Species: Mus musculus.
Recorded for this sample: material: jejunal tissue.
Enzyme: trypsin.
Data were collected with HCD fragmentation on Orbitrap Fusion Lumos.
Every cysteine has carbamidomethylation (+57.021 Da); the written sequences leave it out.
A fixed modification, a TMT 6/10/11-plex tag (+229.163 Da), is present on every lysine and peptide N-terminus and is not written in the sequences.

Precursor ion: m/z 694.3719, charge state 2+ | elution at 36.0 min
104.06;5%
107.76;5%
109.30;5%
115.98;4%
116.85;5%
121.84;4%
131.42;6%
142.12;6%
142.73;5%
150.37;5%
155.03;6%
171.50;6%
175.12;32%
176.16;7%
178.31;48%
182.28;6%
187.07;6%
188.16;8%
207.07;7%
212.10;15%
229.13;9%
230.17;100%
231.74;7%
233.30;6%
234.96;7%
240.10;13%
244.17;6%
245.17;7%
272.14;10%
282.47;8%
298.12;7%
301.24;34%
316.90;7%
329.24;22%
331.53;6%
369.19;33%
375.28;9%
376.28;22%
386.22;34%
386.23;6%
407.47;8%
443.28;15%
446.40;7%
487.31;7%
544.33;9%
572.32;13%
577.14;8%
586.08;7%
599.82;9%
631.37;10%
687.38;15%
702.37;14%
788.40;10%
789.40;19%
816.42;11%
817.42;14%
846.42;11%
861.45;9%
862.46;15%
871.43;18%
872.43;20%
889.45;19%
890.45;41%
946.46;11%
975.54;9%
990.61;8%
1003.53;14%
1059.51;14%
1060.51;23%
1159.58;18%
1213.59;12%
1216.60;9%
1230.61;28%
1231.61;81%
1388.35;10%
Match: VNEESTIPNR
Confidence in the match: 99%
Chemical formula: C55[13C]4H99N16[15N]O21 | Protein match: Polymeric immunoglobulin receptor (Pigr, O70570) | Residues: 345-354 | Precursor neutral mass: 1386.729 Da | Cleavage: one end was not made by the enzyme | Order not shown by the fragments: P8-N9
Interpreted peaks:
ion	m/z
y1	175.12
whole tag	230.17
y2-17	272.14
a1	301.24
b1	329.24
y3-17	369.19
y3	386.22
b2	443.28
a3	544.33
b3	572.32
y6	687.38
b5	788.40
y7	816.42
a6	861.45
b6-18	871.43
b6-18 13C	872.43
b6	889.45
y9	1059.51